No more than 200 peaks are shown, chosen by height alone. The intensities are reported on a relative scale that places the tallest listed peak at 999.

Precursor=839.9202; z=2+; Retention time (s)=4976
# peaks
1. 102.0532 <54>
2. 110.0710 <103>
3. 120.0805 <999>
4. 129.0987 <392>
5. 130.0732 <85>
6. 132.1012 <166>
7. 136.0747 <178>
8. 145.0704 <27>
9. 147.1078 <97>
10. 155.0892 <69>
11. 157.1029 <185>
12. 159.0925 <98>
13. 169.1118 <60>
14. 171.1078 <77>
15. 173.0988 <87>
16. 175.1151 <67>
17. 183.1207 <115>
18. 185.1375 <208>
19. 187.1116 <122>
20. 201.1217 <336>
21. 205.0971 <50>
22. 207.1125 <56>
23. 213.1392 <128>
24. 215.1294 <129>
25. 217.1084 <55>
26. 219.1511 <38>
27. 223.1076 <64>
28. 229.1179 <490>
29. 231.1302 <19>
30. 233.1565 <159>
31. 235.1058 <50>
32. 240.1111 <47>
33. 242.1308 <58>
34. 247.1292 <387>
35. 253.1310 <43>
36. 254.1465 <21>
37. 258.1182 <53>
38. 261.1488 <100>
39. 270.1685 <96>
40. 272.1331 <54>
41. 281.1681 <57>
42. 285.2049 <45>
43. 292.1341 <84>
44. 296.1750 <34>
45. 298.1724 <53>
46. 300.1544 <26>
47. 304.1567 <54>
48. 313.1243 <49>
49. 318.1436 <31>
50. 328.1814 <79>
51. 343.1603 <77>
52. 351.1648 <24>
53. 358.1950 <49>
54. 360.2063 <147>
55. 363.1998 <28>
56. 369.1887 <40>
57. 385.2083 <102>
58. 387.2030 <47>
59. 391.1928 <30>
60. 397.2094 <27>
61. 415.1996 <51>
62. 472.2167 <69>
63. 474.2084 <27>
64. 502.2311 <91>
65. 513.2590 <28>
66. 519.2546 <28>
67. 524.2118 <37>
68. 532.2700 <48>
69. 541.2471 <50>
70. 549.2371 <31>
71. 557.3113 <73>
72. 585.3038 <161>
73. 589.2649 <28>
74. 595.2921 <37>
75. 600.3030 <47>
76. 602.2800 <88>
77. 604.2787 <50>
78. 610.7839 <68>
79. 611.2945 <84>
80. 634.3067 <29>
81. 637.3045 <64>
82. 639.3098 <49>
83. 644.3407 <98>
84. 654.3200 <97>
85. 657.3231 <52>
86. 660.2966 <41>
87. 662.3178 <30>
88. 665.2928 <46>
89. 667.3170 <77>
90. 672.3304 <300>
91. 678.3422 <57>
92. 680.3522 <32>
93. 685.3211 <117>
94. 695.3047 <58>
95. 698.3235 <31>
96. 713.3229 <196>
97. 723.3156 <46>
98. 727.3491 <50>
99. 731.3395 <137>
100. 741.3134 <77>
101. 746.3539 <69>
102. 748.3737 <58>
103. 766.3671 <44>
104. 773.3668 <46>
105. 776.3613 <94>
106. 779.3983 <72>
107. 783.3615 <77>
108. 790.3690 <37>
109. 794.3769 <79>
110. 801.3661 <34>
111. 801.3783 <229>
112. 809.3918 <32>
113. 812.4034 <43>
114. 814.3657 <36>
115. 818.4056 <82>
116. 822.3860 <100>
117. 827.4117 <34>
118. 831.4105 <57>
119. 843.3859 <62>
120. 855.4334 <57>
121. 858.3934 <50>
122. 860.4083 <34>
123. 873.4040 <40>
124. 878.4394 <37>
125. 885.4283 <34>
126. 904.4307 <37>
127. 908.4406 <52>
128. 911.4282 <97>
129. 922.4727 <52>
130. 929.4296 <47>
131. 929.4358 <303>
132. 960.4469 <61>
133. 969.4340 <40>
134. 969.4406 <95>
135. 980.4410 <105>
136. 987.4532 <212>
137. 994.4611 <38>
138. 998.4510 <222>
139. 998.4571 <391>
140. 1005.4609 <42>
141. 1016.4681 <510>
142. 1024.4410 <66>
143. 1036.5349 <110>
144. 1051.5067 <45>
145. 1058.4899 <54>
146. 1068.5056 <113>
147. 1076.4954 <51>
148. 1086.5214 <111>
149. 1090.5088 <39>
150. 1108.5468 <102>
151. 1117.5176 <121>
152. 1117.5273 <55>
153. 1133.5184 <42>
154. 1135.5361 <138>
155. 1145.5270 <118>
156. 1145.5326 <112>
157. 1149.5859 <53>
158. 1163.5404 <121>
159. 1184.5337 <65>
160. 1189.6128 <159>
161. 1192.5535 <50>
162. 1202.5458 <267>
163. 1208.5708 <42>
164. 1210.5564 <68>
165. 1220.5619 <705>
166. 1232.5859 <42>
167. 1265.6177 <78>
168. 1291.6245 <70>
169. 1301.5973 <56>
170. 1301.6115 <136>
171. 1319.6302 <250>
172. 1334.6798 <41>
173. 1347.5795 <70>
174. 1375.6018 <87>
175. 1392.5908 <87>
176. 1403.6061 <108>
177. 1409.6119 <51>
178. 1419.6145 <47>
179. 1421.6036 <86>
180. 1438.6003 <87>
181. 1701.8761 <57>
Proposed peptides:
#1 SPGPYGIEQSFGVLDI | firm
Chemical formula: C77H115N17O25
Error: +0.5 ppm
Backbone bonds with an ion: 10 of 15
Measured neutral mass: 1677.826 Da
Order not shown by the fragments: S1-Y5, G6-I7
Marked peaks: 120.0805 = immonium F | 132.1012 = y1 | 136.0747 = immonium Y | 205.0971 = int FG | 207.1125 = int SF-CO | 229.1179 = y2-H2O | 235.1058 = int SF | 247.1292 = y2 | 300.1544 = int GIE | 318.1436 = int GPY | 385.2083 = int GVLD | 415.1996 = int PGPY | 472.2167 = int PGPYG | 502.2311 = b5 | 541.2471 = b6-H2O | 585.3038 = int PGPYGI | 644.3407 = a7 | 654.3200 = b7-H2O | 672.3304 = b7 | 783.3615 = b8-H2O | 801.3783 = b8 | 831.4105 = precursor-NH3 2+ | 911.4282 = b9-H2O | 929.4358 = b9 | 998.4571 = b10-H2O | 1016.4681 = b10 | 1135.5361 = a11 | 1145.5270 = b11-H2O | 1163.5404 = b11 | 1202.5458 = b12-H2O | 1220.5619 = b12 | 1291.6245 = a13 | 1301.6115 = b13-H2O | 1319.6302 = b13

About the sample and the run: Proteins were proteolysed with trypsin.